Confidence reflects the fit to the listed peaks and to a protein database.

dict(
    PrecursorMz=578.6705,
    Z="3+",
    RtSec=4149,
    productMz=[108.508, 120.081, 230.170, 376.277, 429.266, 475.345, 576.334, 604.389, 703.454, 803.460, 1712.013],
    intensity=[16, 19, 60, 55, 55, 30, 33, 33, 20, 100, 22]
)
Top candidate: [TMT6plex]-AQFLNPMVEVK[TMT6plex]
Match confidence: 99%
Alternatives: none close
Modifications: a TMT 6/10/11-plex tag on the N-terminus and a TMT 6/10/11-plex tag on K11
Elemental formula: C74[13C]8H134N16[15N]2O20S
Error: -3.2 ppm
Backbone bonds with an ion: 7 of 10
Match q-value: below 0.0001
Organism: Danio rerio
Order taken from the database: A1-Q2, L4-N5, P6-M7
Peak labels:
120.08	imm(F)
230.17	cleaved tag
376.28	y1
429.27	b2
475.35	y2
576.33	b3
604.39	y3
703.45	y4
803.46	b5

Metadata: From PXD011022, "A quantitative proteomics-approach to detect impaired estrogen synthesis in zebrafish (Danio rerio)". In terms of species, the sample is from Danio rerio. Recorded for this sample: material: testis; time: 21 days exposure. Digestion: trypsin. Measured on Q Exactive.